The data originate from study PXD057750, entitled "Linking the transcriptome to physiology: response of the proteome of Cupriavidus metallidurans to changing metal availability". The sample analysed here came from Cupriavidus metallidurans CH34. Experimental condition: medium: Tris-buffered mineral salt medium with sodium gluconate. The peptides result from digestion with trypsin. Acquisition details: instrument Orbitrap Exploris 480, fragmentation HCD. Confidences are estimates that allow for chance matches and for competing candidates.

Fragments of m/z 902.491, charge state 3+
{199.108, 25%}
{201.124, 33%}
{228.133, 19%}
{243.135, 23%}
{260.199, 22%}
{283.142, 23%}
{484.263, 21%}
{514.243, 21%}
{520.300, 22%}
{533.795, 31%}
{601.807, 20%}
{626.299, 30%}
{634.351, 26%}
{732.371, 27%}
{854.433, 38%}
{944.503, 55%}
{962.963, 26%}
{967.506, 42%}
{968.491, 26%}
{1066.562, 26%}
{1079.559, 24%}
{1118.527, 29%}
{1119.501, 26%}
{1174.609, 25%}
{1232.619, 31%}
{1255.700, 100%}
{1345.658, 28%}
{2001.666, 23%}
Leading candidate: DPDK(+57.02)IVEIVAALEPTLGGVNLEDIK
Chance of being right: 0.25
Also possible: (+57.02)-DPDKIVEIVAALEPTLGGVNLEDIK (confidence 0.10)
The doubt is over which residue is modified.
Measured neutral mass: 2704.451 Da
Explained peaks for the first candidate:
{199.108, 25%} [int(PT)]
{201.124, 33%} [?]
{228.133, 19%} [?]
{243.135, 23%} [int(EI)]
{260.199, 22%} [y2]
{283.142, 23%} [?]
{484.263, 21%} [b8++]
{514.243, 21%} [?]
{520.300, 22%} [y10-H2O++]
{533.795, 31%} [b9++]
{601.807, 20%} [?]
{626.299, 30%} [?]
{634.351, 26%} [?]
{732.371, 27%} [?]
{854.433, 38%} [b7]
{944.503, 55%} [y9]
{962.963, 26%} [?]
{967.506, 42%} [b8]
{968.491, 26%} [?]
{1066.562, 26%} [b9]
{1079.559, 24%} [?]
{1118.527, 29%} [?]
{1119.501, 26%} [?]
{1174.609, 25%} [?]
{1232.619, 31%} [?]
{1255.700, 100%} [y12]
{1345.658, 28%} [?]
{2001.666, 23%} [?]